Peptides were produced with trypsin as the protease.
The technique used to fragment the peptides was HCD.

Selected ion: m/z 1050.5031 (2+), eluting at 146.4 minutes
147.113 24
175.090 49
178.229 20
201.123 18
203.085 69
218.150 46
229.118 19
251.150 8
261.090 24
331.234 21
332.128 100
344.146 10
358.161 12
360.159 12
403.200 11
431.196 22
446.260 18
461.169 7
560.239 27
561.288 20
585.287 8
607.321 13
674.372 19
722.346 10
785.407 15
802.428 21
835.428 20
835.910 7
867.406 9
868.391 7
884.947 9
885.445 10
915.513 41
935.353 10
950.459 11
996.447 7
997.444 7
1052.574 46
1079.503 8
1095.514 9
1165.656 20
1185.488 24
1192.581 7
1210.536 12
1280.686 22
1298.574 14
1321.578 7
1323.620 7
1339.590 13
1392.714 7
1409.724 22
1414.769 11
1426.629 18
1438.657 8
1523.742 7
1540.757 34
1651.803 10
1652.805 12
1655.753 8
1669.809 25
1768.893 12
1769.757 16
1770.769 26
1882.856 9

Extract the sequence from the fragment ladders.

A precursor at m/z 1050.5031 with charge 2+ means a neutral mass of 2098.992 Da.

The y series is read from the C-terminus and starts from water plus a proton (19.018):
y1 147.113: +128.095 = K
y2 218.150: +71.037 = A
y3 331.234: +113.084 = L/I
y4 446.260: +115.026 = D
y5 561.288: +115.028 = D
y6 674.372: +113.084 = L/I
y7 802.428: +128.056 = Q
y8 915.513: +113.085 = L/I
y9 1052.574: +137.061 = H
y10 1165.656: +113.082 = L/I
y11 1280.686: +115.030 = D
y12 1409.724: +129.038 = E
y13 1540.757: +131.033 = M
y14 1669.809: +129.052 = E
y15 1768.893: +99.084 = V
Subtract the last y ion from the whole peptide (MH+): 331.11 = an unassigned stretch

Starting from a proton (1.007), the b series reads from the N-terminus:
b2 203.085: +202.078 = perhaps A + M, or D + S, or T + T (order unknown)
b3 332.128: +129.043 = E
b4 431.196: +99.068 = V
b5 560.239: +129.043 = E
b(n) 935.353: +375.114 = an unassigned stretch
b(n) 1185.488: +250.135 = perhaps H + L/I (order unknown)
b(n) 1298.574: +113.086 = L/I
b(n) 1426.629: +128.055 = Q
b(n) 1769.757: +343.128 = an unassigned stretch
b(n) 1882.856: +113.099 = L/I
Beyond the last b ion, up to the whole peptide (MH+, less water): 199.13 = perhaps A + K (order unknown)

Combined: (202.078 Da)EVEMEDLHLQLDDLAK. These steps give only the mass of each gap. Read L as L or I.

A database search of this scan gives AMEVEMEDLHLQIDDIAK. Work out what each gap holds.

202.078: AM, 202.078 by calculation
Its calculated mass is 2098.991 Da, and the precursor gives 2098.992.

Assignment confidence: 99%
Ions assigned: 147.113 (y1); 175.090 (a2); 201.123 (y2-NH3); 203.085 (b2); 218.150 (y2); 229.118 (int EV); 251.150 (int LH); 261.090 (int ME); 331.234 (y3); 332.128 (b3); 344.146 (int IDD); 358.161 (int EVE); 360.159 (int MEV); 403.200 (a4); 431.196 (b4); 446.260 (y4); 560.239 (b5); 561.288 (y5); 674.372 (y6); 785.407 (y7-NH3); 802.428 (y7); 884.947 (y15^2+); 885.445 (y15^2+ iso1); 915.513 (y8); 935.353 (b8); 1052.574 (y9); 1165.656 (y10); 1185.488 (b10); 1280.686 (y11); 1298.574 (b11); 1409.724 (y12); 1426.629 (b12); 1523.742 (y13-NH3); 1540.757 (y13); 1651.803 (y14-H2O); 1652.805 (y14-H2O iso1); 1669.809 (y14); 1768.893 (y15); 1769.757 (b15); 1770.769 (b15 iso1); 1882.856 (b16)